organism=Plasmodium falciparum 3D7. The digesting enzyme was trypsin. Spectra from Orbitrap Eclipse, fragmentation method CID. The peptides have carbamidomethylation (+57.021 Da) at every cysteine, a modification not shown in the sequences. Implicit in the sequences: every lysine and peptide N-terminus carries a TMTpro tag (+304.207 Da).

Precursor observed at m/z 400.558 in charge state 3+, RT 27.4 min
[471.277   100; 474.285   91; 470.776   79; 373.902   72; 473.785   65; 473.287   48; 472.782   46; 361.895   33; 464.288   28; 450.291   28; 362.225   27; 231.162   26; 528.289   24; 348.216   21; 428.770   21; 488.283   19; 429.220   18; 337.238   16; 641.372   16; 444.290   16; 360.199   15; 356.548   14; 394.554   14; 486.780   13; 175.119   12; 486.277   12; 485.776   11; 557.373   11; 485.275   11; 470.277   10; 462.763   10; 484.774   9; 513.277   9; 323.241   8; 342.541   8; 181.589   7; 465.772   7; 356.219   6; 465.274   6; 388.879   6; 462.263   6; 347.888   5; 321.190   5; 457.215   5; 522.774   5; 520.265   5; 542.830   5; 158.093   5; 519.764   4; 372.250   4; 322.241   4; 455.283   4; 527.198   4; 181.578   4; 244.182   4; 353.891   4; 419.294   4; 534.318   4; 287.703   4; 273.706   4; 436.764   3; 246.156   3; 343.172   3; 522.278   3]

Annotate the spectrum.
175.119,y1 +R
246.156,y2 +A
360.199,y3 +N
527.198,y4 +S[+79.9663]
231.162,b1++ +R
287.703,b2++ +I
337.238,b3++ +V
513.277,b6++ +S[+79.9663]NA
158.093,y1-NH3
343.172,y3-NH3
429.220,y4-H3PO4
528.289,y5-H3PO4
641.372,y6-H3PO4
321.190,y6-H3PO4++
557.373,b2-NH3
428.770,b5-H3PO4++
464.288,b6-H3PO4++
394.554,parent-H2O+++

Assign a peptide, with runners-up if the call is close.
1) RIVS[+79.9663]NAR	near certain

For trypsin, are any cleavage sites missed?
1: after R1.

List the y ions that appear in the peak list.
y1, y2, y3 and y4.

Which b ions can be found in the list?
b1, b2, b3 and b6.